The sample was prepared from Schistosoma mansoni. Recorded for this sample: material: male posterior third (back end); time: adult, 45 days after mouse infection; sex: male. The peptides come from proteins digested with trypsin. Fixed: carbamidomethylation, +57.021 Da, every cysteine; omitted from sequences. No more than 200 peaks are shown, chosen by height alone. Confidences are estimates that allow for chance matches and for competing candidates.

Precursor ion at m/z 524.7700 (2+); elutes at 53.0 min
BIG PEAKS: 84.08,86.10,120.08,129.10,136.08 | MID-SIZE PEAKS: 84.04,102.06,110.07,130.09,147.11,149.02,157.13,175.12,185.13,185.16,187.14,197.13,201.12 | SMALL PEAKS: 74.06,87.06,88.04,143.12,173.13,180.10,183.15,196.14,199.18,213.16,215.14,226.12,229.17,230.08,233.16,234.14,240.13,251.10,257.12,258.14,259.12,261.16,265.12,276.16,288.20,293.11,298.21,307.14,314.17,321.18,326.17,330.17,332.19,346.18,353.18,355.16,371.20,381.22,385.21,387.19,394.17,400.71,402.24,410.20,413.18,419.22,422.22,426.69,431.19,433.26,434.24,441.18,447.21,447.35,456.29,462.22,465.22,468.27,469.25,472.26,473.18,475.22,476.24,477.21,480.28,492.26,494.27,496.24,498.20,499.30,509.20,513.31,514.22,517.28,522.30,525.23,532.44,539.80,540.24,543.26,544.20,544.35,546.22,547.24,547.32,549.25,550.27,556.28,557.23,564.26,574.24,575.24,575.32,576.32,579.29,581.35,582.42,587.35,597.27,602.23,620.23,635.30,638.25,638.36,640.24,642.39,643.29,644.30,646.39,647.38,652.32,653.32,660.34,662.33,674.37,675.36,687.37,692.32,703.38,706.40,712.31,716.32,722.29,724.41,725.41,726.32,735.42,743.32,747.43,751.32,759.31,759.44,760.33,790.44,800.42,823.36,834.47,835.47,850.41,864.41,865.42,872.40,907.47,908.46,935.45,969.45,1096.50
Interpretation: LALIEDSCK (0.99)
Chemical formula: C44H77N11O16S; Share of listed intensity explained: 46%; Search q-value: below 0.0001; From protein: Spectrin beta chain (A0A3Q0KNV9); Residues: 1515-1523; Organism: Schistosoma mansoni; Observed mass: 1047.525 Da; Order taken from the database: none
Fragment annotation: 86.10 [imm(L/I)], 129.10 [y1-H2O], 84.08 [imm(K-NH3)], 147.11 [y1], 84.04 [imm(E-H2O)], 130.09 [y1-NH3], 157.13 [a2], 102.06 [imm(E)], 185.13 [b2], 638.25 [y5], 88.04 [imm(D)], 751.32 [y6], 394.17 [y3], 307.14 [y2], 509.20 [y4], 864.41 [y7], 298.21 [b3], 620.23 [y5-H2O], 935.45 [y8], 865.42 [y7 iso1]